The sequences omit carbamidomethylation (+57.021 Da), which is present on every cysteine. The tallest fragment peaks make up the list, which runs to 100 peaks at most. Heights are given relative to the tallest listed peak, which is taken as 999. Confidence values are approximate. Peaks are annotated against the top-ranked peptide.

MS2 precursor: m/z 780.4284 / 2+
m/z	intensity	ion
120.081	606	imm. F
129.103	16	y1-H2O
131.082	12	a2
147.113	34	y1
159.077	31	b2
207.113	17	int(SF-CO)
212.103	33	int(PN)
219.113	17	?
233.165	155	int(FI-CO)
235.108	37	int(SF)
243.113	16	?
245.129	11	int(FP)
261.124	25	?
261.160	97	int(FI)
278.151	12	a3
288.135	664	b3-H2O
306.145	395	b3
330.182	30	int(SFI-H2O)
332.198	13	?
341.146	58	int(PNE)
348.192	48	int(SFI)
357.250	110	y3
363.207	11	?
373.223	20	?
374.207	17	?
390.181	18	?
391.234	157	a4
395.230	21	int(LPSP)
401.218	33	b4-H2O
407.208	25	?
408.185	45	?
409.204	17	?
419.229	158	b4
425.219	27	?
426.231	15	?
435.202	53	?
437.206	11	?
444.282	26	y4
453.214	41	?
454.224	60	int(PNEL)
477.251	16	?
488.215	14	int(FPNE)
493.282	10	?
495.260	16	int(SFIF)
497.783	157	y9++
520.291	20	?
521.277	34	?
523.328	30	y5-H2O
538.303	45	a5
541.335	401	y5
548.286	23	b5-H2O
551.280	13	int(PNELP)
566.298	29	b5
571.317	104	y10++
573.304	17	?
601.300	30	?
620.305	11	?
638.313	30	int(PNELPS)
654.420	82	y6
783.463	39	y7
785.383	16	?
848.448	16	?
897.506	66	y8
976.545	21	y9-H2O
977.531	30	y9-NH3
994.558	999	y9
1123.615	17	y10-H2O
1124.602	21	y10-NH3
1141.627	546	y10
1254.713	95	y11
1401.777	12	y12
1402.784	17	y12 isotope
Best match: ASFIFPNELPSPLK (99%)
Elemental formula: C75H114N16O20; Theoretical neutral mass: 1558.8395 Da; Mass error: +1.7 ppm; Explained intensity: 91%; Backbone bonds with an ion: 11 of 13; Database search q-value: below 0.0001; Protein: Pyocin immunity protein (GPY51_13225, A0A6L9JNY3); Position in protein: 73-86; Organism: Photorhabdus laumondii; Neutral mass: 1558.842 Da

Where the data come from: Organism of origin: Photorhabdus laumondii. Enzyme: trypsin. The mass spectrometer was Q Exactive.